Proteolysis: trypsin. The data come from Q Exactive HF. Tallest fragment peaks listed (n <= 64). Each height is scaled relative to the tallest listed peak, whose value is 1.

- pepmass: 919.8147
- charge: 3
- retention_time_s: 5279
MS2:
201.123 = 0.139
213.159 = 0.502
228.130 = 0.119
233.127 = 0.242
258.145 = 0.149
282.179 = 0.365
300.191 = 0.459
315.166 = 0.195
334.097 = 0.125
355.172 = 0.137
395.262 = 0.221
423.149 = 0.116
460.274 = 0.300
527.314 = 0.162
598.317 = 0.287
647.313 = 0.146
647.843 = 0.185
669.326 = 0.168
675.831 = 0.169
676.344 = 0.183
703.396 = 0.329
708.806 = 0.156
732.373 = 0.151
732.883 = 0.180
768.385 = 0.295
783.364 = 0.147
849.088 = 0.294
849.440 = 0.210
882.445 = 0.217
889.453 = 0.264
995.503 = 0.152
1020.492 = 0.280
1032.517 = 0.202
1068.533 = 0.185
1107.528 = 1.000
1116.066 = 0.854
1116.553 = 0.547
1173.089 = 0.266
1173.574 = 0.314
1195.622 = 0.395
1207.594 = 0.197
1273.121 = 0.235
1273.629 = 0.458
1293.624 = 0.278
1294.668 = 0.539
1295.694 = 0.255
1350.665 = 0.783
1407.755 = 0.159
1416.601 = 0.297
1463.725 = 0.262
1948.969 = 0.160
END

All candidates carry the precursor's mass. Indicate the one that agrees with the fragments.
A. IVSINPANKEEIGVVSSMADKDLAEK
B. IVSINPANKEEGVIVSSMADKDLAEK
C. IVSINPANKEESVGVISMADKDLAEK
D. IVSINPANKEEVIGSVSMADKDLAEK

Choice D (IVSINPANKEEVIGSVSMADKDLAEK).

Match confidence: 0.99
Fragment annotation: 201.123 is internal SI, 213.159 is b2, 258.145 is y2-H2O, 282.179 is b3-H2O, 300.191 is b3, 315.166 is internal SIN, 395.262 is b4-H2O, 460.274 is y4, 527.314 is b5, 598.317 is b11++, 647.313 is y12++, 647.843 is b12++, 675.831 is y13++, 703.396 is y6, 732.373 is y14++, 849.088 is y24+++, 889.453 is y8, 1020.492 is y9, 1107.528 is y10, 1116.066 is y21++, 1173.089 is y22++, 1195.622 is b11, 1273.121 is y24++, 1273.629 is y24++ isotope, 1293.624 is y12, 1294.668 is b12, 1350.665 is y13, 1407.755 is b13, 1463.725 is y14, 1948.969 is y18